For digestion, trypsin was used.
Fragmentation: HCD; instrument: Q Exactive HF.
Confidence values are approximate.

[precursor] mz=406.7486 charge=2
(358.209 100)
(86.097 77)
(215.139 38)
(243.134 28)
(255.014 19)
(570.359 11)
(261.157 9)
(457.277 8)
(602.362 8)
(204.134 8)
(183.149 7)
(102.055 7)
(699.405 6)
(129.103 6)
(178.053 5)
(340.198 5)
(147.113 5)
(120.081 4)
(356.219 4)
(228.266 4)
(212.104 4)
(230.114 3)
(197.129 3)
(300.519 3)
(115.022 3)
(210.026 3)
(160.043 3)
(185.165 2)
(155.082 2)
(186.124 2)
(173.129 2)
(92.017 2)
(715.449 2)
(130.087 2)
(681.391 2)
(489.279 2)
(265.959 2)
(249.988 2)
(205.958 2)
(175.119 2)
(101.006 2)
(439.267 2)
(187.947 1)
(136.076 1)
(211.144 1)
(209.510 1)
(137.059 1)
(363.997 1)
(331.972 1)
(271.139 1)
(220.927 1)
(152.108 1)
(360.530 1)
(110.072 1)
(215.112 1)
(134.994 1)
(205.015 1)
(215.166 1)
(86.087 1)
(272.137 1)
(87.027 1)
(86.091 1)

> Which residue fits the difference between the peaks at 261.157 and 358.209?
A residue mass of 97.053, that of proline (P), matches the observed gap of 97.052.

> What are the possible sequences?
LELVPGGK [very strong]

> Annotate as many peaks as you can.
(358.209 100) [y_4]
(86.097 77) [immonium L/I]
(215.139 38) [a_2]
(243.134 28) [b_2]
(255.014 19) [none]
(570.359 11) [y_6]
(261.157 9) [y_3]
(457.277 8) [y_5]
(602.362 8) [none]
(204.134 8) [y_2]
(183.149 7) [none]
(102.055 7) [immonium E]
(699.405 6) [y_7]
(129.103 6) [y_1-H2O]
(178.053 5) [none]
(340.198 5) [y_4-H2O]
(147.113 5) [y_1]
(120.081 4) [none]
(356.219 4) [b_3]
(228.266 4) [none]
(212.104 4) [internal-PGG]
(230.114 3) [none]
(197.129 3) [internal-VP]
(300.519 3) [none]
(115.022 3) [none]
(210.026 3) [none]
(160.043 3) [none]
(185.165 2) [none]
(155.082 2) [internal-PG]
(186.124 2) [y_2-H2O]
(173.129 2) [none]
(92.017 2) [none]
(715.449 2) [none]
(130.087 2) [y_1-NH3]
(681.391 2) [y_7-H2O]
(489.279 2) [none]
(265.959 2) [none]
(249.988 2) [none]
(205.958 2) [none]
(175.119 2) [none]
(101.006 2) [none]
(439.267 2) [none]
(187.947 1) [none]
(136.076 1) [none]
(211.144 1) [none]
(209.510 1) [none]
(137.059 1) [none]
(363.997 1) [none]
(331.972 1) [none]
(271.139 1) [none]
(220.927 1) [none]
(152.108 1) [none]
(360.530 1) [none]
(110.072 1) [none]
(215.112 1) [none]
(134.994 1) [none]
(205.015 1) [none]
(215.166 1) [none]
(86.087 1) [none]
(272.137 1) [none]
(87.027 1) [none]
(86.091 1) [none]

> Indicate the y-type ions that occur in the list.
y1, y2, y3, y4, y5, y6 and y7.

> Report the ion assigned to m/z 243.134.
It is b_2 at m/z 243.134: the first 2 residues (LE), charge 1+.

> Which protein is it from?
Apolipophorins (LOC112453878, A0A6J1PMU0, Temnothorax curvispinosus), residues 1341 to 1348 (shared; other genes: 1).

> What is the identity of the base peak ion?
The m/z 358.209 peak is y_4, meaning the last 4 residues (PGGK), charge 1+.